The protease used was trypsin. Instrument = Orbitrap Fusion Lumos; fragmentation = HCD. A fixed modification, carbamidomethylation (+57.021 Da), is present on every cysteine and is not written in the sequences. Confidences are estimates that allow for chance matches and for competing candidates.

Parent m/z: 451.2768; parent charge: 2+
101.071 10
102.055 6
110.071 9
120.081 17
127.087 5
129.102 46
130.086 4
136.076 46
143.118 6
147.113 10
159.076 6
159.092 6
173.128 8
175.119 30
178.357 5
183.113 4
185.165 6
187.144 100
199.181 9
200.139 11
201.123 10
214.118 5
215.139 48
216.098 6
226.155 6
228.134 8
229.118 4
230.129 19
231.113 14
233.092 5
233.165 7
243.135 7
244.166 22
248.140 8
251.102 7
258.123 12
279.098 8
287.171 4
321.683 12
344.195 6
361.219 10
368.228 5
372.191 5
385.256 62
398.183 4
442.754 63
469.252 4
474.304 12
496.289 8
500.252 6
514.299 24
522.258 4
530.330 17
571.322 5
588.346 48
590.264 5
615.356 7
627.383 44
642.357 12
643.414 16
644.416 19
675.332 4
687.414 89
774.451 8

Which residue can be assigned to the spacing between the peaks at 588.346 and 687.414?
The interval measures 99.068 and matches valine (V), residue mass 99.068.

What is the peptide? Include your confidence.
#1 TLVNLSVR	secure

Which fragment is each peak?
- 175.12: y1+
- 187.14: a2+
- 215.14: b2+
- 344.20: y3-NH3+
- 361.22: y3+
- 474.30: y4+
- 571.32: y5-NH3+
- 588.35: y5+
- 687.41: y6+
Probably co-isolated: QFLEPIR (2+, m/z 451.76): y3+ 385.26, y4+ 514.30, y5+ 627.38, y6+ 774.45